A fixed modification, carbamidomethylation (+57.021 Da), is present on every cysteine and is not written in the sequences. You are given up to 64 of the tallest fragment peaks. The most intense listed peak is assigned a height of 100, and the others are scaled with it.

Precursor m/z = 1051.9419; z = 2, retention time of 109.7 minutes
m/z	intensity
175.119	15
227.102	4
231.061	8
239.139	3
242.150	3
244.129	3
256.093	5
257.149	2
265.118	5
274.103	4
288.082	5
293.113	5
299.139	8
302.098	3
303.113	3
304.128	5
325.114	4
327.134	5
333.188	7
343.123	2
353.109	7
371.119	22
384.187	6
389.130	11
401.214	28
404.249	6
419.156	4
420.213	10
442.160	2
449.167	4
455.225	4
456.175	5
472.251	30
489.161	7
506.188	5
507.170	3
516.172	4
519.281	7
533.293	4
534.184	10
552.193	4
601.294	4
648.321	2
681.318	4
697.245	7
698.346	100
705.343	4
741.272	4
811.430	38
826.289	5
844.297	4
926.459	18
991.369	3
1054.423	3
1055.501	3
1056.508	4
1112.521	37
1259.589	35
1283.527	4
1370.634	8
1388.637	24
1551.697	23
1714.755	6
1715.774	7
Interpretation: DDGTYYEFGEDIPEAPER
Reliability: 99%
Competing matches: none
Modified residues: none; Monoisotopic mass: 2101.8753 Da; Error: -2.9 ppm; Share of listed intensity explained: 82%; Bond coverage: 15 of 17; Protein match: Asparagine--tRNA ligase, cytoplasmic (nars1, A0A8C4DRE7); Organism: Dicentrarchus labrax; Neutral mass: 2101.869 Da
Annotation: y1 (175.119) | y3 (401.214) | y4 (472.251) | y5 (601.294) | y6 (698.346) | y7 (811.430) | y8 (926.459) | y9 (1055.501) | y10 (1112.521) | y11 (1259.589) | y12 (1388.637) | y13 (1551.697) | y14 (1714.755) | b2 (231.061) | b3 (288.082) | b4 (389.130) | b5 (552.193) | b7 (844.297) | b8 (991.369) | y3-NH3 (384.187) | y4-NH3 (455.225) | y6-NH3 (681.318) | y12-H2O (1370.634) | b4-H2O (371.119) | b5-H2O (534.184) | b6-H2O (697.245) | b7-H2O (826.289) | PE internal (227.102) | DGT-H2O internal (256.093) | TY internal (265.118) | DGT internal (274.103) | YE internal (293.113) | YY-CO internal (299.139) | GED internal (302.098) | YY internal (327.134) | FGED internal (449.167) | YYE internal (456.175) | y9 iso1 (1056.508)

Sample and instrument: The sample material stems from Dicentrarchus labrax. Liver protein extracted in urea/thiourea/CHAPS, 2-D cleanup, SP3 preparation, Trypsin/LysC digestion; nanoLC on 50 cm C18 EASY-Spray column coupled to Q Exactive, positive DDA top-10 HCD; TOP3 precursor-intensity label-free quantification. Sample conditions: material: liver; time: 85 days of feeding. Protease used: trypsin. The measurements were made on Q Exactive.